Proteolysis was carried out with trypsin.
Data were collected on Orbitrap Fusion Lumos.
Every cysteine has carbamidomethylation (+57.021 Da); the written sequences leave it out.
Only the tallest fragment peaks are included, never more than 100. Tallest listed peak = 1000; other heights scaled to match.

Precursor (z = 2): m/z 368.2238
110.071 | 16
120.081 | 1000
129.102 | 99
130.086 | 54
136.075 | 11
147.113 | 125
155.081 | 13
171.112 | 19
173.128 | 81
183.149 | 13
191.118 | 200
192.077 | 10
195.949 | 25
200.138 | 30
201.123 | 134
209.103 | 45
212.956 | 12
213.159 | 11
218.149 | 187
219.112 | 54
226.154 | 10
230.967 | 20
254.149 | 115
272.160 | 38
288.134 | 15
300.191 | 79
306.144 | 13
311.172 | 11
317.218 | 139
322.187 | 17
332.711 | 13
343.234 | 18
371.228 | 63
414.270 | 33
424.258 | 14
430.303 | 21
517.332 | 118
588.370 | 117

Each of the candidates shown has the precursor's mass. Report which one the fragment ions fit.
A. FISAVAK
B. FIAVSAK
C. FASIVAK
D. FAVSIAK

C

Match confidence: 0.98
What each peak is: 120.081 [imm. F], 129.102 [y1-18], 130.086 [y1-17], 147.113 [y1], 171.112 [int(VA)], 191.118 [a2], 200.138 [y2-18], 201.123 [y2-17], 213.159 [int(IV)], 218.149 [y2], 219.112 [b2], 254.149 [int(ASI-18)], 272.160 [int(ASI)], 288.134 [b3-18], 300.191 [y3-17], 306.144 [b3], 317.218 [y3], 371.228 [int(ASIV)], 430.303 [y4], 517.332 [y5], 588.370 [y6]